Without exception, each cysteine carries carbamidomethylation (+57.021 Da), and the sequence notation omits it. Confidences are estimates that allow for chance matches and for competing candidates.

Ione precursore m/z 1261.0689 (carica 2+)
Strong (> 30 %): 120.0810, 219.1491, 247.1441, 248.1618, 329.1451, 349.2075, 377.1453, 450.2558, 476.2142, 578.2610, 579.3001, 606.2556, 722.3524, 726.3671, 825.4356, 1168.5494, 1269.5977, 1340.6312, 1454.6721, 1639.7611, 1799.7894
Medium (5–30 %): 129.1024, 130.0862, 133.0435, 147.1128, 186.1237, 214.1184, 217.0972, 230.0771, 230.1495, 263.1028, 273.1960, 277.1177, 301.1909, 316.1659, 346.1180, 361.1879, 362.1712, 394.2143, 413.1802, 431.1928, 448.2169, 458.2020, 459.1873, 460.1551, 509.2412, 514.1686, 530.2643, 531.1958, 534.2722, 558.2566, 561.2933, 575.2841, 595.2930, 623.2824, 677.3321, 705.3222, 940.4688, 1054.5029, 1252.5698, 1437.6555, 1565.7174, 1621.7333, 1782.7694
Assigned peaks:
mz,ion
147.11,y1 +K
248.16,y2 +T
349.21,y3 +T
450.26,y4 +T
579.30,y5 +E
726.37,y6 +F
825.44,y7 +V
940.47,y8 +D
1054.50,y9 +N
1168.55,y10 +N
1269.60,y11 +T
1340.63,y12 +A
1454.67,y13 +N
1639.76,y15 +GQ
1799.79,y16 +C
247.14,b2 +FV
394.21,b3 +F
509.24,b4 +D
623.28,b5 +N
722.35,b6 +V
129.10,y1-H2O
130.09,y1-NH3
230.15,y2-H2O
561.29,y5-H2O
1437.66,y13-NH3
1565.72,y14-NH3
1621.73,y15-H2O
1782.77,y16-NH3
606.26,b5-NH3
705.32,b6-NH3
219.15,a2
1252.57,prec-NH3²⁺
186.12,NV-CO internal
214.12,NV internal
230.08,DN internal
263.10,FD internal
277.12,FE internal
329.15,DNV internal
346.12,CGQ internal
362.17,VFD internal
377.15,FDN internal
476.21,VFDN internal
120.08,immonium F
133.04,immonium C(cam)
Match: FVFDNVCGQNATNNDVFETTTK
Confidence in the match: 0.99
PTMs: only the fixed ones
Error: +0.2 ppm
Backbone bonds with an ion: 19 of 21
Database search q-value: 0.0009
Precursor neutral mass: 2520.123 Da

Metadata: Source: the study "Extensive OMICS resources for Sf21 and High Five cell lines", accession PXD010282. The study's record names Spodoptera frugiperda and Trichoplusia ni. The sample: strain: Sf21; material: cells; extract: tryptic peptides, high pH reversed-phase prefractionated; method: MaxQuant Andromeda peak list, HCD FTMS. The digesting enzyme was trypsin. Fragment m/z values are singly charged equivalents where a charge could be assigned, and as recorded otherwise.